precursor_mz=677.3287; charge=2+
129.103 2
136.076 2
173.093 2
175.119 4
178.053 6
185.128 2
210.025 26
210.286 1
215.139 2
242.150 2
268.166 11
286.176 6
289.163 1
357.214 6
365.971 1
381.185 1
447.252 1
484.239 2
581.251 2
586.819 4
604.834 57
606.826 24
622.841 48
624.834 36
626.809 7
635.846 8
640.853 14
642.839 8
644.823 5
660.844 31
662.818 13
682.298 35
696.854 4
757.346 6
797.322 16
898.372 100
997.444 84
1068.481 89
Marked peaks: y1+ +R at 175.119, y5+ at 581.251, y6+ +T at 682.298, y7+ +D at 797.322, y8+ +T at 898.372, y9+ +V at 997.444, y10+ +A at 1068.481, b2+ +AT at 173.093, b3+ +I at 286.176, b4+ +A at 357.214, b3-H2O+ at 268.166, int(IA) at 185.128, int(TI) at 215.139
Likeliest peptide: ATIAVTDTSMGMR
Match probability: 99%
PTMs: none; Cleavages seen: 8 of 12; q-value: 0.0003; Organism: Chlamydomonas reinhardtii

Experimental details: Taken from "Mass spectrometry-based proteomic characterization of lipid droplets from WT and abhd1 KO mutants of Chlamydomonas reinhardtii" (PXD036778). The sample comes from Chlamydomonas reinhardtii. The sample: material: isolated lipid droplets; treatment: nitrogen starvation; genotype: wild type. The sample was digested using trypsin. MS instrument: Q Exactive HF.